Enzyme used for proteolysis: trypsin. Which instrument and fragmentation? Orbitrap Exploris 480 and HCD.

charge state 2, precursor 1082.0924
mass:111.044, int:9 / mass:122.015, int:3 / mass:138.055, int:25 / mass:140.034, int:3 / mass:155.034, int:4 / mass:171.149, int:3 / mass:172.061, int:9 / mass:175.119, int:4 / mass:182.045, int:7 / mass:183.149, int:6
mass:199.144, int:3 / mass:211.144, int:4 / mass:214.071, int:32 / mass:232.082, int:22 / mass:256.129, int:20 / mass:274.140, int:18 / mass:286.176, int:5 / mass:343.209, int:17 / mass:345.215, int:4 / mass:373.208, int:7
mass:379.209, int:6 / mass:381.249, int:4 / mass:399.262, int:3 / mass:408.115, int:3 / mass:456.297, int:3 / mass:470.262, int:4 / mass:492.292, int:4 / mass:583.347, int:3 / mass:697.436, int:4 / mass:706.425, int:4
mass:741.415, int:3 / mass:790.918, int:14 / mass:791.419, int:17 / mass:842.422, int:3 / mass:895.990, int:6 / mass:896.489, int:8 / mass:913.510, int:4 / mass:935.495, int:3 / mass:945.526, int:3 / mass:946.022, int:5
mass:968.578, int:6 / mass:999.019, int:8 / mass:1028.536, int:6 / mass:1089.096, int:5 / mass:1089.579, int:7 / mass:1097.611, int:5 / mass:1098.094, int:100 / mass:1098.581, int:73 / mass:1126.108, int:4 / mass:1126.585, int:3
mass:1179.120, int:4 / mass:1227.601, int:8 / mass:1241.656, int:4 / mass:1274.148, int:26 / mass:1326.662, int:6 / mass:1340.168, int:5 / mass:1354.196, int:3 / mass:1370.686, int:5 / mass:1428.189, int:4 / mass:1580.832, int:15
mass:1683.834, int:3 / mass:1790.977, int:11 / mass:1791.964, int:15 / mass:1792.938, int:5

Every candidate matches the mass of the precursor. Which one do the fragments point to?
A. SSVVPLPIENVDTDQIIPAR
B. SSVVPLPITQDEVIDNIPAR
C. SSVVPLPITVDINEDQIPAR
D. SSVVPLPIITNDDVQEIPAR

Option A, SSVVPLPIENVDTDQIIPAR. Tally of matched b and y ions: 17 for A, 13 for B, 13 for C and 13 for D.

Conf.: confident, 99%
Fragment annotation:
175.119	y1
256.129	b3-H2O
274.140	b3
286.176	int. SVV
343.209	y3
345.215	a4
373.208	b4
456.297	y4
470.262	b5
583.347	b6
697.436	y6
790.918	y14++
791.419	y14++ iso1
895.990	y16++
896.489	y8-NH3
913.510	y8
945.526	y17++
946.022	y17++ iso1
1028.536	y9
1241.656	y11
1370.686	y12
1580.832	y14
1790.977	y16